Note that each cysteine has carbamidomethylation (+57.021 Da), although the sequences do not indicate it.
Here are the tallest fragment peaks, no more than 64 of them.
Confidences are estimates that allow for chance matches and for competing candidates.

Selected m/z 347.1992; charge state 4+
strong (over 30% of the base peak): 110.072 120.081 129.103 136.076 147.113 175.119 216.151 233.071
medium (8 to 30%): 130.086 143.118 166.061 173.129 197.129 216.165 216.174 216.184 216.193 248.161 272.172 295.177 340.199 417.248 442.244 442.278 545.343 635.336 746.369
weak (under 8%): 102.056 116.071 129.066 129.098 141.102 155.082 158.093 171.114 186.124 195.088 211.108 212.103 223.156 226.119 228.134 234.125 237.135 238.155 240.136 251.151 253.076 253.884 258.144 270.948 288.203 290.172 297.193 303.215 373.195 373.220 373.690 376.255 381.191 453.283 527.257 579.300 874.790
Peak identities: y1 147.113, y2 248.161, y3 376.255, y6 635.336, b2 186.124, b4 340.199, b5 453.283, y1-H2O 129.103, y1-NH3 130.086, y2-NH3++ 116.071, y7-NH3 746.369, y7-H2O++ 373.195, y7-NH3++ 373.690
Sequences that fit: {"KGPGLAVQSGDKTK": "99%"}
Share of listed intensity explained: 28%
Bond coverage: 7 of 13
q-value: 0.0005
Protein match: RNA-binding protein 14 (RBM14, Q96PK6)
Species: Homo sapiens
Observed mass: 1384.768 Da
Order not shown by the fragments: K1-G2, P3-G4, A6-Q8, S9-D11

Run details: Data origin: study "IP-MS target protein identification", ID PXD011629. Experimental condition: material: SDS-PAGE gel band of immunoprecipitate; treatment: immunoprecipitation with monoclonal antibody; extract: antibody pull-down, in-gel digest. The enzyme used for digestion was trypsin. Fragmentation: HCD.